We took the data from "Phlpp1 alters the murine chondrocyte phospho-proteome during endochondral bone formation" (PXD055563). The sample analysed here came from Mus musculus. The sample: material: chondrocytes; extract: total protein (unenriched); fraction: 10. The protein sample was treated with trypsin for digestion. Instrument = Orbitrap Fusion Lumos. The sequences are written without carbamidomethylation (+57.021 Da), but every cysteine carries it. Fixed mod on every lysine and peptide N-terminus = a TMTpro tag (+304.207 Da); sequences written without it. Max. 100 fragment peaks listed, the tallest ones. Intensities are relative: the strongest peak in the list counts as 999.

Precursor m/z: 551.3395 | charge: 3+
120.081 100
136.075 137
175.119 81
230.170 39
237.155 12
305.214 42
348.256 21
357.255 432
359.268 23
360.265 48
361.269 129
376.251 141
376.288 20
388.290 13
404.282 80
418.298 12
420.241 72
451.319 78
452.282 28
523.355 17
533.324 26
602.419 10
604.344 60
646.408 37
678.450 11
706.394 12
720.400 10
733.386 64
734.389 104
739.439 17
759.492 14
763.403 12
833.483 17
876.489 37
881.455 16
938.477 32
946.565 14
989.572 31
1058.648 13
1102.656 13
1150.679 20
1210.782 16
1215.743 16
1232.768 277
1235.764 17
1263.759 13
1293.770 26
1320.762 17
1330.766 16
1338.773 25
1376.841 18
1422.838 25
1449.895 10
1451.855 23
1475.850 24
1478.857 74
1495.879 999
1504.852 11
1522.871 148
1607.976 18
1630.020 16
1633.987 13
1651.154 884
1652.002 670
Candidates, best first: unknown